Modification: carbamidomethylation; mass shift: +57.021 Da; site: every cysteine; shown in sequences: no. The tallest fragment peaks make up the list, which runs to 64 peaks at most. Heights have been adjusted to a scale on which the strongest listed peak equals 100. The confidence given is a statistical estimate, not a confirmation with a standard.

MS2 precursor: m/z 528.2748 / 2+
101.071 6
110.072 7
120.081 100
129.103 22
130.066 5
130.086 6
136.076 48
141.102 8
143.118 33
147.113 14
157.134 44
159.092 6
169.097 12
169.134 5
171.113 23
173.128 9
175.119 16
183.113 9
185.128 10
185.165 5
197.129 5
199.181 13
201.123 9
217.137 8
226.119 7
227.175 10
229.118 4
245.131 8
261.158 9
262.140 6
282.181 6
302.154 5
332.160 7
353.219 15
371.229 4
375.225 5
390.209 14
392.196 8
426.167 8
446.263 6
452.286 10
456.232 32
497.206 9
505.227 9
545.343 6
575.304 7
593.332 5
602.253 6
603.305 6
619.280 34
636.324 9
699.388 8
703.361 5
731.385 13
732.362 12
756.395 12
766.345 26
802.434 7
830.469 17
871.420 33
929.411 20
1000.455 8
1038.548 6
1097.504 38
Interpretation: ALDYFAIDK
Confidence: high
PTMs: none
Theoretical neutral mass: 1054.5335 Da
Mass error: +1.5 ppm
Matched intensity: 37%
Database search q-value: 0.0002
Source protein: Elongation factor TU, putative (Tb10.389.0070, Q388R1)
Location: 56-64
Explained peaks: 120.081 = immonium F, 129.103 = y1-H2O, 130.086 = y1-NH3, 136.076 = immonium Y, 147.113 = y1, 157.134 = a2, 185.128 = b2, 262.140 = y2, 375.225 = y3, 426.167 = DYF internal, 446.263 = y4, 497.206 = DYFA internal, 593.332 = y5, 756.395 = y6, 871.420 = y7

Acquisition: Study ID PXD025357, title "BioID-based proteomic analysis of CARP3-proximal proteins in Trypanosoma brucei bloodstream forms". Sample origin: Trypanosoma brucei. Sample details: material: cells; time: bloodstream form. The protease here was trypsin. Measured on Q Exactive. Fragment m/z values are singly charged equivalents where a charge could be assigned, and as recorded otherwise.